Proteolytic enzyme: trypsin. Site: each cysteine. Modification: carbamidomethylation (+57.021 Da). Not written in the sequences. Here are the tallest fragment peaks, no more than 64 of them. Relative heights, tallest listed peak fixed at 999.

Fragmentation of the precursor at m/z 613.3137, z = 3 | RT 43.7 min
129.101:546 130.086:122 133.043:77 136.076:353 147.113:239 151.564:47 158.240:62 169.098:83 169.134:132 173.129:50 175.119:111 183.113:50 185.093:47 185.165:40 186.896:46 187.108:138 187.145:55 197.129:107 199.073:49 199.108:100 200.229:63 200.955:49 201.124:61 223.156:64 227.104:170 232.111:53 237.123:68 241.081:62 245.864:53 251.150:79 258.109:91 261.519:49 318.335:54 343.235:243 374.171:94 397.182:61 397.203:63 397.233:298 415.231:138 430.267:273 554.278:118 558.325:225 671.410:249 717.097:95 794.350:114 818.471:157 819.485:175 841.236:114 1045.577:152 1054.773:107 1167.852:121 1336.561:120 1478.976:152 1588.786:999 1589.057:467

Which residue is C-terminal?
K (lysine).

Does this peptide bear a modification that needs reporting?
No, nothing to report.

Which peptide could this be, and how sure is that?
KFTCQEPEFIQSPVK, probability 0.99

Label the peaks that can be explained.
{"y1": 147.113, "y3": 343.235, "y4": 430.267, "y5": 558.325, "y6": 671.410, "y7": 818.471, "b6": 794.350, "y1-H2O": 129.101, "y1-NH3": 130.086, "int. PEF": 374.171, "immonium C(cam)": 133.043}

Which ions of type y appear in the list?
y1, y3, y4, y5, y6 and y7.

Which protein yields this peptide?
Arrestin_C domain-containing protein (A0A3Q0KKE8), residues 452 to 466 (shared; other genes: 2).

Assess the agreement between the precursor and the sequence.
Computed m/z 613.3100, giving +6.1 ppm error.